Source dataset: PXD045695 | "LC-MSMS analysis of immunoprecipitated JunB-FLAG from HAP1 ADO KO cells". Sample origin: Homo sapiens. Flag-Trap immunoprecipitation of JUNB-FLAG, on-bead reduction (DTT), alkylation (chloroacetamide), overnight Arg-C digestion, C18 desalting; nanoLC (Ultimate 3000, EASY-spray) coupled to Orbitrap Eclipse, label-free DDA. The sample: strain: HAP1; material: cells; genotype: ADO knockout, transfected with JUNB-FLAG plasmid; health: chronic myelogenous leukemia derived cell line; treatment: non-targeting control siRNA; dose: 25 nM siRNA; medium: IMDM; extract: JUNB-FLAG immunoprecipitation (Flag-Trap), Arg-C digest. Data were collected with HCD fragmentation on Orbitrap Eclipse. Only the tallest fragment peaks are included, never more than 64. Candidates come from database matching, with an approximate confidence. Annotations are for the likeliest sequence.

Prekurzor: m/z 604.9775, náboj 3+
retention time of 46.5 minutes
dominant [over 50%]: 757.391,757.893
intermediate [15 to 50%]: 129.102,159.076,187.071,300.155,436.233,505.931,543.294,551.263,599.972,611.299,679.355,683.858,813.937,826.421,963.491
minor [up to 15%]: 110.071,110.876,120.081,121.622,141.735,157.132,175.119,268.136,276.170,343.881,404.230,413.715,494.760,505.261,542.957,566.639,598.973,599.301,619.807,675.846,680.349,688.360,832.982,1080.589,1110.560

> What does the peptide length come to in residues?
Residues: 14.

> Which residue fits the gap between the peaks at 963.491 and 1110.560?
Peak-to-peak difference 147.069; matches phenylalanine (F), residue mass 147.068.

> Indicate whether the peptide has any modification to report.
No, none.

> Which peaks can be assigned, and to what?
y(1) +R = 175.119, y(3) +FN = 436.233, y(4) +D = 551.263, y(5) +K = 679.355, y(6) +F = 826.421, y(6)++ = 413.715, y(7) +H = 963.491, y(8) +F = 1110.560, y(9)++ +Q = 619.807, y(10)++ +K = 683.858, y(11)++ +F = 757.391, y(11)+++ = 505.261, y(12)++ +I = 813.937, y(12)+++ = 542.957, y(13)+++ +A = 566.639, b(2) +DA = 187.071, b(3) +I = 300.155, y(9)-NH3++ = 611.299, b(11)-H2O++ = 680.349, a(2) = 159.076, precursor-H2O+++ = 598.973, precursor-NH3+++ = 599.301, int FK = 276.170, int FKQ = 404.230, Imm-H = 110.071, Imm-F = 120.081, y(12)+++ isotope = 543.294, y(11)++ isotope = 757.893

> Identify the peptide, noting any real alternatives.
DAIFKQFHFKDFNR
Match probability: 99%